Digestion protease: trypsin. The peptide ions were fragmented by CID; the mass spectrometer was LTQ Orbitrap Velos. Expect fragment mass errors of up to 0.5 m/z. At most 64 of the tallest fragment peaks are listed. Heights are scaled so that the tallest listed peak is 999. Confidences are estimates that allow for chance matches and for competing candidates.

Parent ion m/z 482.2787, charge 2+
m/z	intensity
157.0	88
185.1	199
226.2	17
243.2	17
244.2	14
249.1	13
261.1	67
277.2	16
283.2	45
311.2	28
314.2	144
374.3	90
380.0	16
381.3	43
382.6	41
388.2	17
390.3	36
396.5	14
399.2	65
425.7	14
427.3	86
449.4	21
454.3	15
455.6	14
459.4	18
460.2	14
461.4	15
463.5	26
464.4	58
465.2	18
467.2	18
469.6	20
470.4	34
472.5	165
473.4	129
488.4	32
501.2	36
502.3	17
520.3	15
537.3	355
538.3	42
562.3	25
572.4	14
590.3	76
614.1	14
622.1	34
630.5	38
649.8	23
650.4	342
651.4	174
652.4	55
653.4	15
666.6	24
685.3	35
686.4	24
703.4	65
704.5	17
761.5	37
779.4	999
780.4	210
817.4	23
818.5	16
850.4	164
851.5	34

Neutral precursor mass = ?
Multiplying (m/z − 1.00728) by 2 gives a neutral mass of 962.543 Da.

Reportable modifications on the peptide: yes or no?
Nope.

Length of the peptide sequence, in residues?
8 residues long.

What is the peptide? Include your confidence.
LAEIYINK (prob. 99%)

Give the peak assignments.
261.1 is y2; 374.3 is y3; 537.3 is y4; 650.4 is y5; 779.4 is y6; 390.3 is y6++; 850.4 is y7; 185.1 is b2; 314.2 is b3; 427.3 is b4; 590.3 is b5; 703.4 is b6; 817.4 is b7; 761.5 is y6-H2O; 685.3 is b6-H2O; 157.0 is a2; 399.2 is a4; 562.3 is a5; 538.3 is y4 13C; 651.4 is y5 13C; 704.5 is b6 13C; 780.4 is y6 13C; 851.5 is y7 13C

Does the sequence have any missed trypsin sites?
The peptide contains none.

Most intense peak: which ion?
The ion y6 accounts for m/z 779.4: the last 6 residues (EIYINK), charge 1+.

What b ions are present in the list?
b2, b3, b4, b5, b6 and b7.